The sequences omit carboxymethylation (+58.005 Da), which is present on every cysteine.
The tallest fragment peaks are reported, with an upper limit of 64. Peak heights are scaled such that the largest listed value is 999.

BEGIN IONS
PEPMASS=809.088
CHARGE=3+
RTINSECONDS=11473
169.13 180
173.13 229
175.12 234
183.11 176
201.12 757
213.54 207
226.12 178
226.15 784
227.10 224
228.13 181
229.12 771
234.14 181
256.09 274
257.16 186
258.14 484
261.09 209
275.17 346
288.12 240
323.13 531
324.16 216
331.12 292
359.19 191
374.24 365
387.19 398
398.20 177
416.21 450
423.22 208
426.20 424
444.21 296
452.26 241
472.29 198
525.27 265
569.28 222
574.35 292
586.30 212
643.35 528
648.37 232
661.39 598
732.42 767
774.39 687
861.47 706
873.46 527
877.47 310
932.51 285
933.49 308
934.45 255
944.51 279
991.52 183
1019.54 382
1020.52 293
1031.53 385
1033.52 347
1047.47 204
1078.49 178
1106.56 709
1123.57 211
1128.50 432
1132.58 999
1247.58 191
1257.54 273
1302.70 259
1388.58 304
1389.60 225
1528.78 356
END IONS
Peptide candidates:
1) GSEGLVEPKPEPVSSAEASSLVQK (near certain, 99%)
Modifications: none
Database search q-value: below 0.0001
From protein: G protein-regulated inducer of neurite outgrowth 1 (GPRIN1, F7CTE5)
Location: 741-764
Species: Callithrix jacchus
Measured neutral mass: 2424.242 Da
Peak labels: internal SL-CO at 173.13, internal SL-H2O at 183.11, internal SL at 201.12, internal PK at 226.15, internal EP at 227.10, internal VQ at 228.13, internal VE at 229.12, b3-H2O at 256.09, y2-H2O at 257.16, y2-NH3 at 258.14, y2 at 275.17, internal SAE at 288.12, internal PEP at 324.16, b4 at 331.12, internal ASSL at 359.19, y3 at 374.24, internal SEGL at 387.19, a5 at 416.21, internal PEPV at 423.22, b5-H2O at 426.20, b5 at 444.21, b6-H2O at 525.27, y5 at 574.35, internal PKPEPV at 648.37, y6 at 661.39, y7 at 732.42, y8 at 861.47, y17²⁺ at 877.47, y9 at 932.51, y19²⁺ at 991.52, y10 at 1019.54, y11 at 1106.56, b11 at 1123.57, y22-NH3²⁺ at 1132.58, y13 at 1302.70, y15 at 1528.78

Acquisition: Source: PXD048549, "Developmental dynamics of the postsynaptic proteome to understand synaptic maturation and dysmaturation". The study covers Callithrix jacchus and Mus musculus. Postsynaptic density purified by differential and sucrose gradient centrifugation; reduction, carboxymethylation, desalting, trypsin digestion; nano-LC C18 250 min gradient on Q Exactive HF-X, positive mode, top-10 data-dependent acquisition, label-free quantification. Conditions of this sample: health: normal; time: adult; extract: postsynaptic density fraction. The sample was digested using trypsin. Spectra from Q Exactive HF-X, fragmentation method HCD.